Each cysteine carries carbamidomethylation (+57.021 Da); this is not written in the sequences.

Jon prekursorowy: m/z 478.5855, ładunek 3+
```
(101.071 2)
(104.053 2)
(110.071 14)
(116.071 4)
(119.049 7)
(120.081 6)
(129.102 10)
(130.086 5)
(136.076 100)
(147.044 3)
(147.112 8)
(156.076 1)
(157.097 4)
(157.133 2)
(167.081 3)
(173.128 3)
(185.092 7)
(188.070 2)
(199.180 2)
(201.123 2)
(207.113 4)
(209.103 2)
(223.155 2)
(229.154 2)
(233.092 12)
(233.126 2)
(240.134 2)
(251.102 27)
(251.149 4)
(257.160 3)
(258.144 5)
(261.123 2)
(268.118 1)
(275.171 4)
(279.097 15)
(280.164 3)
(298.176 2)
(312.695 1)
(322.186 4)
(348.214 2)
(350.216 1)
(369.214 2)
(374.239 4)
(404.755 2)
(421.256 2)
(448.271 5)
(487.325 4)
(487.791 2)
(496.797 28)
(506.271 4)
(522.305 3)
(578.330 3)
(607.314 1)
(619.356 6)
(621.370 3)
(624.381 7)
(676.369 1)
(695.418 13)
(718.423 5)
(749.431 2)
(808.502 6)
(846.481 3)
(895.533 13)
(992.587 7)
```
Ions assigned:
- y1 +K, 147.112
- y2 +Q, 275.171
- y3 +V, 374.239
- y4 +L, 487.325
- y5 +H, 624.381
- y5²⁺, 312.695
- y6 +A, 695.418
- y6²⁺, 348.214
- y7 +I, 808.502
- y7²⁺, 404.755
- y8 +S, 895.533
- y8²⁺, 448.271
- y9 +P, 992.587
- y9²⁺, 496.797
- y10²⁺ +Y, 578.330
- b2 +YD, 279.097
- y1-H2O, 129.102
- y1-NH3, 130.086
- y2-H2O, 257.160
- y2-NH3, 258.144
- y9-H2O²⁺, 487.791
- a2, 251.102
- internal-PS-CO, 157.097
- internal-PS-H2O, 167.081
- internal-SI-CO, 173.128
- internal-PS, 185.092
- internal-SI, 201.123
- internal-AH, 209.103
- internal-HL-CO, 223.155
- internal-YP-CO, 233.126
- internal-HL, 251.149
- internal-YP, 261.123
- internal-PSI-H2O, 280.164
- internal-PSI, 298.176
- internal-IAH, 322.186
- internal-HLV, 350.216
- internal-PSIA, 369.214
- internal-AHLV, 421.256
- internal-PSIAH, 506.271
- internal-PSIAHL, 619.356
- imm. Q, 101.071
- imm. H, 110.071
- imm. Y, 136.076
Match: YDYPSIAHLVQK (confidence 0.99)
Mods: none | Calculated monoisotopic mass: 1432.7351 Da | Matched intensity: 84% | From protein: Integrin beta-1 (ITGB1, P05556) | Residues: 314-325 | Protein's organism: Homo sapiens | Precursor neutral mass: 1432.735 Da | Order not shown by the fragments: Y1-D2

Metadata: Sample: Homo sapiens. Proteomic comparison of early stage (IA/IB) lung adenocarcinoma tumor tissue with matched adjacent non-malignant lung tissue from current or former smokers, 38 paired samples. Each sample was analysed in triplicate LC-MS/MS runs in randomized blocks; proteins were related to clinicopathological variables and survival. Conditions of this sample: material: lung tissue; clinical group: adjacent non-malignant lung tissue; method: nanoLC-MS/MS, Q Exactive Plus, data-dependent, label-free. Peptide fragmentation: HCD.